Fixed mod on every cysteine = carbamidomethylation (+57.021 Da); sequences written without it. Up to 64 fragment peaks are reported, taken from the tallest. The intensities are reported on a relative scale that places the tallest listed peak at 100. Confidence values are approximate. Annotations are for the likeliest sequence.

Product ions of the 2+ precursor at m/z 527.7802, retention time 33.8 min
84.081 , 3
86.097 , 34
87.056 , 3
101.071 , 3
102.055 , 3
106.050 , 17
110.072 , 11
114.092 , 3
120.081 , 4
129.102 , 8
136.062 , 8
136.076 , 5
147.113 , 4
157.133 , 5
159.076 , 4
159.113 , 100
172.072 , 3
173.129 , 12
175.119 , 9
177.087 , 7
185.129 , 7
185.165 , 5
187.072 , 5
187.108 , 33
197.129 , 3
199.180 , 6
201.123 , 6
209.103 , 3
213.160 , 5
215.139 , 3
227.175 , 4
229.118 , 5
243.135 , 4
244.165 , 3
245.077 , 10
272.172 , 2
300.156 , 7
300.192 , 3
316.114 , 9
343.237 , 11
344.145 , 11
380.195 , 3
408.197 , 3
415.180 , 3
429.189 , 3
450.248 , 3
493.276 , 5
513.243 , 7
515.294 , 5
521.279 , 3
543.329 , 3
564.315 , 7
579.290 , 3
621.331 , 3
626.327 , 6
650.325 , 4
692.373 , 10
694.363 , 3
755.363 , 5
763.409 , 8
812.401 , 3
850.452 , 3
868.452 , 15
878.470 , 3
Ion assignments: 106.050 y1 +S, 177.087 y2 +A, 513.243 y6, 626.327 y7 +L, 755.363 y8 +E, 868.452 y9 +L, 187.108 b2 +SV, 300.192 b3 +L, 878.470 b9, 159.076 y2-H2O, 850.452 y9-H2O, 159.113 a2, 185.165 int. VL-CO, 209.103 int. HA, 213.160 int. VL, 215.139 int. LE-CO, 243.135 int. LE, 380.195 int. ELH, 493.276 int. LELH, 86.097 imm(L/I), 102.055 imm(E), 110.072 imm(H)
Best hit: SVLELHAGAAS
Estimated confidence: secure
Monoisotopic mass: 1053.5455 Da | Precursor mass error: +0.4 ppm | Protein: Zinc protease (FRAAL6042, Q0RD08) | Organism: Frankia alni | Neutral mass: 1053.546 Da | Order not shown by the fragments: S1-V2, H6-A9

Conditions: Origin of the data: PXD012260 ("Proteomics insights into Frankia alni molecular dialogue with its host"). The sample analysed here came from Frankia alni ACN14a. Recorded for this sample: strain: ACN14a. Digestion enzyme: trypsin. The peptides were measured on Q Exactive.